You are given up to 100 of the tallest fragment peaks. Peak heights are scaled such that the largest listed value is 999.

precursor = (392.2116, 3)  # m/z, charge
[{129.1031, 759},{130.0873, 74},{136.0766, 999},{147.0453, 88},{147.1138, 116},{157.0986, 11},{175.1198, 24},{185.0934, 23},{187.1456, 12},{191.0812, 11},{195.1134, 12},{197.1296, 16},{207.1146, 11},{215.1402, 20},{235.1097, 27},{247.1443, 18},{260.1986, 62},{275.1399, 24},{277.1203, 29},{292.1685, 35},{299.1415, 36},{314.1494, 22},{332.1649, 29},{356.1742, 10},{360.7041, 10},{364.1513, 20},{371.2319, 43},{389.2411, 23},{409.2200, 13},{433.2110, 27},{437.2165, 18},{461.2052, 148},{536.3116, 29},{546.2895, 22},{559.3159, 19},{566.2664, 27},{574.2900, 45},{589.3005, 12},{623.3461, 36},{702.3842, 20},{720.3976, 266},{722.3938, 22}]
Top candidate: YYKPSFEIK (confidence 0.98)
Formula: C58H83N11O15; Precursor mass error: +5.1 ppm; Share of listed intensity explained: 88%; Backbone bonds with an ion: 6 of 8; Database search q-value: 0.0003; Protein: Glucose-methanol-choline oxidoreductase N-terminal domain-containing protein (A0A8R2LYU6); Protein positions: 38-46; Organism: Bombyx mori; Neutral mass: 1173.613 Da; Order taken from the database: Y1-K3
Fragment matches: 129.10 (y1-H2O) | 130.09 (y1-NH3) | 136.08 (Y immonium) | 147.11 (y1) | 157.10 (int. PS-CO) | 185.09 (int. PS) | 207.11 (int. SF-CO) | 235.11 (int. SF) | 260.20 (y2) | 277.12 (int. FE) | 292.17 (int. YK) | 299.14 (a2) | 314.15 (int. PSF-H2O) | 332.16 (int. PSF) | 360.70 (y6^2) | 364.15 (int. SFE) | 371.23 (y3-H2O) | 389.24 (y3) | 437.22 (b3-H2O) | 461.21 (int. PSFE) | 536.31 (y4) | 574.29 (int. PSFEI) | 623.35 (y5) | 702.38 (y6-H2O) | 720.40 (y6)

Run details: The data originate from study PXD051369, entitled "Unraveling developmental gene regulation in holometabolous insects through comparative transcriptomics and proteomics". This one is from Bombyx mori. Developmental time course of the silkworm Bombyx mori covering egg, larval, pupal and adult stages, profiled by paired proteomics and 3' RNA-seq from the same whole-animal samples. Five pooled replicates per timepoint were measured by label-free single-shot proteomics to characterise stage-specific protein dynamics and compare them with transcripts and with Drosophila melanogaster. Sample conditions: material: whole animal; time: egg, freshly laid (white); stage: egg. Peptides were produced with trypsin as the protease. Run on Orbitrap Exploris 480, fragmented with HCD.